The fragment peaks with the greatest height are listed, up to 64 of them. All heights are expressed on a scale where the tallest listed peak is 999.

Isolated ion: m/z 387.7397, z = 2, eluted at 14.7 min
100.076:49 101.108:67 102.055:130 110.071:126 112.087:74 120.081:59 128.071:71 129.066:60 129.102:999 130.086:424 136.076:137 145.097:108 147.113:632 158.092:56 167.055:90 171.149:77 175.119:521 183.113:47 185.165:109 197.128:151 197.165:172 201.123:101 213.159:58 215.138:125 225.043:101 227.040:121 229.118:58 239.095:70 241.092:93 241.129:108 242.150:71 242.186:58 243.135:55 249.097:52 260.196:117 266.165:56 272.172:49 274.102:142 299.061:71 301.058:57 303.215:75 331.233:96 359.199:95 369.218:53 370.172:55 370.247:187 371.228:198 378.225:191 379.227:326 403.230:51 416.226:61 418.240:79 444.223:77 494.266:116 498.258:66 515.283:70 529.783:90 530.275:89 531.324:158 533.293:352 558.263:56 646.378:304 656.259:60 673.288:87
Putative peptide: KISDAIK
Probability: 0.95
Next best: none close
Modified residues: none
Chemical formula: C34H63N9O11
Theoretical neutral mass: 773.4647 Da
Precursor error: +0.2 ppm
Intensity explained: 42%
Fragment matches:
100.076 49 none
101.108 67 a1
102.055 130 none
110.071 126 none
112.087 74 none
120.081 59 none
128.071 71 none
129.066 60 none
129.102 999 y1-H2O
130.086 424 y1-NH3
136.076 137 none
145.097 108 none
147.113 632 y1
158.092 56 none
167.055 90 none
171.149 77 none
175.119 521 none
183.113 47 none
185.165 109 none
197.128 151 none
197.165 172 none
201.123 101 none
213.159 58 none
215.138 125 none
225.043 101 none
227.040 121 none
229.118 58 none
239.095 70 none
241.092 93 none
241.129 108 none
242.150 71 none
242.186 58 b2
243.135 55 none
249.097 52 none
260.196 117 y2
266.165 56 none
272.172 49 none
274.102 142 SDA internal
299.061 71 none
301.058 57 none
303.215 75 none
331.233 96 y3
359.199 95 none
369.218 53 none
370.172 55 none
370.247 187 none
371.228 198 none
378.225 191 none
379.227 326 p-NH3(2+)
403.230 51 none
416.226 61 none
418.240 79 none
444.223 77 none
494.266 116 none
498.258 66 b5-NH3
515.283 70 b5
529.783 90 none
530.275 89 none
531.324 158 none
533.293 352 y5
558.263 56 none
646.378 304 y6
656.259 60 none
673.288 87 none

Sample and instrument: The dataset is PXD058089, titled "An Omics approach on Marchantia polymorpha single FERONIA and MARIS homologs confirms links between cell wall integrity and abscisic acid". Species of origin: Marchantia polymorpha. Proteins were cut into peptides with trypsin. The spectra come from Q Exactive Plus, and fragmentation was by HCD.